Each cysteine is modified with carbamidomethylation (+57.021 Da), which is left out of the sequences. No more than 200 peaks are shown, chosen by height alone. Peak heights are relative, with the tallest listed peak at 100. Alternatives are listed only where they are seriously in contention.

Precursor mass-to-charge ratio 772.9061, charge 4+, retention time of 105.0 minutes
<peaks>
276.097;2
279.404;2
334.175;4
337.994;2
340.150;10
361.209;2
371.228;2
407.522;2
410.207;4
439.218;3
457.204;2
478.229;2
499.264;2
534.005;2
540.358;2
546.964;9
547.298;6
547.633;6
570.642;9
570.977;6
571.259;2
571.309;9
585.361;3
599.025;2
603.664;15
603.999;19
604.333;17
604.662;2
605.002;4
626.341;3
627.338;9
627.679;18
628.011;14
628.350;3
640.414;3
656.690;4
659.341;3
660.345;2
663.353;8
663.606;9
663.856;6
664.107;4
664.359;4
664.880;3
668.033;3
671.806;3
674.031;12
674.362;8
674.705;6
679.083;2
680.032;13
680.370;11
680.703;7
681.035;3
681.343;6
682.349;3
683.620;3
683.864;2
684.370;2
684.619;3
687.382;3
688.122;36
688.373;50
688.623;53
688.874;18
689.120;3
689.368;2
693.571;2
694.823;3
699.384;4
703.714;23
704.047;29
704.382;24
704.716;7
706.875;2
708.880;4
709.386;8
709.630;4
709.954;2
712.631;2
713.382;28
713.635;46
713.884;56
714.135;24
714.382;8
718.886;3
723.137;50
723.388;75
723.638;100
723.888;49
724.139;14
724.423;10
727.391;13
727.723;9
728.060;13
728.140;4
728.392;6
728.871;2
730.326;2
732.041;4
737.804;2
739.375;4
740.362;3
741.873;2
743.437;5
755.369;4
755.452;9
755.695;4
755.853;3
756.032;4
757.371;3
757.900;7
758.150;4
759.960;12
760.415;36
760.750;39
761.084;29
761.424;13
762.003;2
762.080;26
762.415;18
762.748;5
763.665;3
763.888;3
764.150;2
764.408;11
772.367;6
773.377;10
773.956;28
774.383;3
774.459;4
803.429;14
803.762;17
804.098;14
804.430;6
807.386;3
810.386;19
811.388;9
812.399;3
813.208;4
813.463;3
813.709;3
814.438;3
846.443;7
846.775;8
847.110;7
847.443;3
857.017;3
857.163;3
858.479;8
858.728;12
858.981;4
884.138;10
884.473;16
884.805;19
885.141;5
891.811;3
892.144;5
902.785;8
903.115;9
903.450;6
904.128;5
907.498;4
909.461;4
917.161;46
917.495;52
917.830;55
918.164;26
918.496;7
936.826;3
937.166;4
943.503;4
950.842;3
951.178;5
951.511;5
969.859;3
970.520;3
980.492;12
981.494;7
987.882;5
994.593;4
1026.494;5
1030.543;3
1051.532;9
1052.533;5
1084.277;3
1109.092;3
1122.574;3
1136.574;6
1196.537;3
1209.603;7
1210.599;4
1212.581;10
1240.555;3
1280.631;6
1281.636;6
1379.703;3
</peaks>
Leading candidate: ARSAAEAARAAAAAARTAAVASAAAVEELVTGY
Certainty: probable
Mods: none; Explained intensity: 41%; Cleavages seen: 15 of 32; Protein match: Cytochrome P450 (CHLRE_08g384000v5, A0A2K3DI95); Residues: 590-622; Taxon: Chlamydomonas reinhardtii; Observed mass: 3087.595 Da
Annotated peaks: y3 340.150, y4 439.218, y6 681.343, y7 810.386, y8 909.461, y9 980.492, y10 1051.532, y11 1122.574, y12 1209.603, y13 1280.631, y14 1379.703, b18^3+ 546.964, b19^3+ 570.642, b20^3+ 603.664, b23^3+ 680.032, b24^3+ 703.714, b25^3+ 727.391, b26^3+ 760.415, b27^3+ 803.429, b28^3+ 846.443, b29^3+ 884.138, b30^3+ 917.161, b31^3+ 950.842, b32^3+ 969.859, internal LVTG 371.228, b18^3+ M+1 547.298, b18^3+ M+2 547.633, b19^3+ M+1 570.977, b19^3+ M+2 571.309, b20^3+ M+1 603.999, b20^3+ M+2 604.333, b20^3+ M+3 604.662, b23^3+ M+1 680.370, b23^3+ M+2 680.703, b23^3+ M+3 681.035, y6 M+1 682.349, b24^3+ M+1 704.047, b24^3+ M+2 704.382, b24^3+ M+3 704.716, b25^3+ M+1 727.723, b25^3+ M+2 728.060, b25^3+ M+3 728.392, b26^3+ M+1 760.750, b26^3+ M+2 761.084, b26^3+ M+3 761.424, b27^3+ M+1 803.762, b27^3+ M+2 804.098, b27^3+ M+3 804.430, y7 M+1 811.388, y7 M+2 812.399, b28^3+ M+1 846.775, b28^3+ M+2 847.110, b28^3+ M+3 847.443, b29^3+ M+1 884.473, b29^3+ M+2 884.805, b29^3+ M+3 885.141, b30^3+ M+1 917.495, b30^3+ M+2 917.830, b30^3+ M+3 918.164, b31^3+ M+1 951.178, b31^3+ M+2 951.511, y9 M+1 981.494, y10 M+1 1052.533, y12 M+1 1210.599, y13 M+1 1281.636

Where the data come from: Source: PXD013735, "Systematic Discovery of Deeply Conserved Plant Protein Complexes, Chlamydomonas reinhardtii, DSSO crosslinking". Species: Chlamydomonas reinhardtii. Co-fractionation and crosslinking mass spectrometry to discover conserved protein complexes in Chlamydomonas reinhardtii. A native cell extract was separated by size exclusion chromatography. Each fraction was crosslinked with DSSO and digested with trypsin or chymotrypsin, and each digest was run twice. Sample conditions: run type: fraction series; strain: UTEX 90; material: whole-cell native extract; treatment: DSSO crosslinking (0.5 mM, 1 hour); extract: size exclusion chromatography fraction of native extract; fraction: SEC fraction 19. Digestion of the proteins employed chymotrypsin. How were the spectra acquired? On Orbitrap Fusion Lumos, using CID.